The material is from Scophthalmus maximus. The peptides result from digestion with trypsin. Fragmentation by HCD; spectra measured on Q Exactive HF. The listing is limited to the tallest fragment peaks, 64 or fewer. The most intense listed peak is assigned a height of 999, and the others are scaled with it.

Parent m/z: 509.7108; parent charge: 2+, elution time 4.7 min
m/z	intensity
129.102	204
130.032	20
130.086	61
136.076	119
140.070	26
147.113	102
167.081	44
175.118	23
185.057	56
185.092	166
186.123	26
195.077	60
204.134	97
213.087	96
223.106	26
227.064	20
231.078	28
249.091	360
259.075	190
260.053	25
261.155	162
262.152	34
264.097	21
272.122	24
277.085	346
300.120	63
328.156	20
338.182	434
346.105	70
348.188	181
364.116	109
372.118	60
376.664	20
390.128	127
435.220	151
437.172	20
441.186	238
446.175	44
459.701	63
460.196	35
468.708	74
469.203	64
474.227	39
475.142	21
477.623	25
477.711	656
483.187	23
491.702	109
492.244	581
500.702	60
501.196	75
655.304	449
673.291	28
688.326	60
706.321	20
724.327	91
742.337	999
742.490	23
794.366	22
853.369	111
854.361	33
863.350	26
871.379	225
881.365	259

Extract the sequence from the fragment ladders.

The precursor is at m/z 509.7108, its charge is 2+, and its neutral mass is 1017.407 Da.

Beginning at water plus a proton (19.018), read the y ions from the C-terminus:
y1 147.113: +128.095 = K
y2 204.134: +57.021 = G
y3 261.155: +57.021 = G
y4 348.188: +87.033 = S
y5 435.220: +87.032 = S
y6 492.244: +57.024 = G
y7 655.304: +163.060 = Y
y8 742.337: +87.033 = S
y9 871.379: +129.042 = E
MH+ - last y ion: 147.04 = M(+15.99)

Take a proton (1.007) as the start and read the b series from the N-terminus:
b2 277.085: +276.078 = a gap (could be E + M(+15.99), in either order)
b3 364.116: +87.031 = S

The matched peptide reads M[+15.9949]ESYGSSGGK and has a calculated mass of 1017.407 Da.

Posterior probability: 99%
Peaks accounted for:
147.11: y1
204.13: y2
261.16: y3
348.19: y4
435.22: y5
492.24: y6
655.30: y7
328.16: y7^2
742.34: y8
871.38: y9
277.09: b2
364.12: b3
129.10: y1-H2O
130.09: y1-NH3
186.12: y2-H2O
474.23: y6-H2O
724.33: y8-H2O
853.37: y9-H2O
213.09: b2-CH4SO
259.08: b2-H2O
300.12: b3-CH4SO
346.11: b3-H2O
249.09: a2
477.71: precursor-CH4SO^2
500.70: precursor-H2O^2
501.20: precursor-NH3^2
136.08: Imm-Y